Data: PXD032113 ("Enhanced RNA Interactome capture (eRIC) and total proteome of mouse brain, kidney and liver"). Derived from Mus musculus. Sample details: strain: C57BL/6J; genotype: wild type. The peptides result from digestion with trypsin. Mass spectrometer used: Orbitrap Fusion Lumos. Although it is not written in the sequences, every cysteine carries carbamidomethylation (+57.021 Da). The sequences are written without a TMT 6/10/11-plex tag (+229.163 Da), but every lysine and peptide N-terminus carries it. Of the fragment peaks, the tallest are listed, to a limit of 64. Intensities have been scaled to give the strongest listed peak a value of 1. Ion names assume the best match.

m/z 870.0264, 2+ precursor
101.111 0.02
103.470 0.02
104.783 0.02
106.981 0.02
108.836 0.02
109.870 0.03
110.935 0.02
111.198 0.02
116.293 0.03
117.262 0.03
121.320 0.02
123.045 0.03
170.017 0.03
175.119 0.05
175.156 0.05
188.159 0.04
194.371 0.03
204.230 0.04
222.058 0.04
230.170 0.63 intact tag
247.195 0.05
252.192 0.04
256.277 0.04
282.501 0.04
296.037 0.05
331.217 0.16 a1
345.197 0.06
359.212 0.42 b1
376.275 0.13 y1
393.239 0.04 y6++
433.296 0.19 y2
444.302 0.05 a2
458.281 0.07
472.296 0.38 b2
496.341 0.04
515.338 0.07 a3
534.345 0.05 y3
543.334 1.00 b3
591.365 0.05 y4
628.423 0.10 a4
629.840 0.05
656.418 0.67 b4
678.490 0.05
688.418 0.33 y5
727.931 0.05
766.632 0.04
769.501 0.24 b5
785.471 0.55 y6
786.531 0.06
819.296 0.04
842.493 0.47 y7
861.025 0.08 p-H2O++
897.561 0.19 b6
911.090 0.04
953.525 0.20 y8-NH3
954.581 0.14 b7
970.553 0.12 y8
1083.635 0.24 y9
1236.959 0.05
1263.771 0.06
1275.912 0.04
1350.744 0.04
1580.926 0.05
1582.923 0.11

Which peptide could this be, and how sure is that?
ELAIIQGPPGTGK
P(correct): 99%

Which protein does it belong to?
NFX1-type zinc finger-containing protein 1 (Znfx1, Q8R151), residues 606 to 618.